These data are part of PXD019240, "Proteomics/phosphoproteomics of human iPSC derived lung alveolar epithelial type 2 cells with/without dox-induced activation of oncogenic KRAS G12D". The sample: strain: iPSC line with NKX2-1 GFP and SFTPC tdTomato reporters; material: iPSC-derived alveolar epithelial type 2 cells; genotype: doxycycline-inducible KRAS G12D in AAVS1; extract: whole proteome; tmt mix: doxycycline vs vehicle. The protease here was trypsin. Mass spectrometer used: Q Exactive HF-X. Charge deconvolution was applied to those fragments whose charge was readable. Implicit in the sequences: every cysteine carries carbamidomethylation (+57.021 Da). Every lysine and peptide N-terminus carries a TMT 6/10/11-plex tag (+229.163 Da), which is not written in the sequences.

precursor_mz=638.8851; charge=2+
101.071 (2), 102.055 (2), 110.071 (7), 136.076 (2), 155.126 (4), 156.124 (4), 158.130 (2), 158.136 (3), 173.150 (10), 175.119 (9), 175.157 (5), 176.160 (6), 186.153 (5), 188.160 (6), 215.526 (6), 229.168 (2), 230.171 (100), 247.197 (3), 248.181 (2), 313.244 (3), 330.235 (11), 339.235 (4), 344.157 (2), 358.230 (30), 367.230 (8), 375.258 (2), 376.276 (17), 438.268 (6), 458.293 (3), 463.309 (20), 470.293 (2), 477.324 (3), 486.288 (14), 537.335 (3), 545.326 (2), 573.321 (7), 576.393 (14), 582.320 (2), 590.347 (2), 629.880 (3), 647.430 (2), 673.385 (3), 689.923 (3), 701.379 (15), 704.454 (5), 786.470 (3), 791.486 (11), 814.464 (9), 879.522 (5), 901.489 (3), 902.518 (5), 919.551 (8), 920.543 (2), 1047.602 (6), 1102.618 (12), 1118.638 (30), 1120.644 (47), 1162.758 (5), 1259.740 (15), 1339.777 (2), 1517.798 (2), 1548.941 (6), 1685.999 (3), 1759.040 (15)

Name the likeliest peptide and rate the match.
QQSQLSK
How sure: 99%
Other possibilities: none found

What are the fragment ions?
376.276  y1 +K
463.309  y2 +S
576.393  y3 +L
704.454  y4 +Q
791.486  y5 +S
919.551  y6 +Q
358.230  b1 +Q
486.288  b2 +Q
573.321  b3 +S
701.379  b4 +Q
814.464  b5 +L
901.489  b6 +S
902.518  y6-NH3
330.235  a1
458.293  a2
545.326  a3
673.385  a4
786.470  a5
629.880  prec-H2O(2+)
344.157  int(QSQ)
101.071  immonium Q
230.171  tag ion

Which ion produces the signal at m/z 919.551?
The ion y6 gives the peak at m/z 919.551; it corresponds to the last 6 residues (QSQLSK), charge 1+.

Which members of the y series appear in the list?
y1, y2, y3, y4, y5 and y6.

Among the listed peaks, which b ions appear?
b1, b2, b3, b4, b5 and b6.

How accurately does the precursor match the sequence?
The calculated m/z is 638.8849, so the error is +0.3 ppm.